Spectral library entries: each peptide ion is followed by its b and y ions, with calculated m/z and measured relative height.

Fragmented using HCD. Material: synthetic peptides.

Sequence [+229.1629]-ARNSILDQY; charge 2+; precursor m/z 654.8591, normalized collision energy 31
182.081 2 y1
310.140 2 y2
329.695 2 b4++
386.237 3 b5++
442.779 5 b6++
500.293 100 b7++
564.322 20 b8++
771.467 3 b5
884.552 4 b6
999.578 8 b7
1127.637 1 b8

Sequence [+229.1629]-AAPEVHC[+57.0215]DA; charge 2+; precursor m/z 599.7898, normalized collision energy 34
205.082 1 y2
301.207 9 b1
365.113 29 y3
372.244 29 b2
417.737 50 b6++
469.297 2 b3
497.753 23 b7++
502.171 27 y4
555.266 38 b8++
598.340 80 b4
601.240 8 y5
697.408 100 b5
827.335 3 y7
834.467 18 b6
898.372 1 y8

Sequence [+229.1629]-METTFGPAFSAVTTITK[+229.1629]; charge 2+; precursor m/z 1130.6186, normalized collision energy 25
361.211 16 b1
376.276 55 y1
477.323 58 y2
490.253 50 b2
590.407 21 y3
591.301 35 b3
691.455 30 y4
692.349 65 b4
792.503 33 y5
839.417 100 b5
891.571 15 y6
896.439 68 b6
962.608 16 y7
1049.640 34 y8
1064.528 28 b8
1196.709 12 y9
1211.597 25 b9
1364.799 31 y11
1369.666 10 b11
1421.820 49 y12
1568.889 18 y13

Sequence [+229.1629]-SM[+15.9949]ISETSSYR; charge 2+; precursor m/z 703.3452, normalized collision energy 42
175.119 100 y1
317.202 51 b1
338.182 17 y2
425.214 14 y3
464.238 14 b2
512.246 20 y4
577.322 9 b3
613.294 46 y5
664.354 9 b4
742.337 11 y6
793.396 6 b5
829.369 26 y7
894.444 3 b6
942.453 17 y8
981.476 3 b7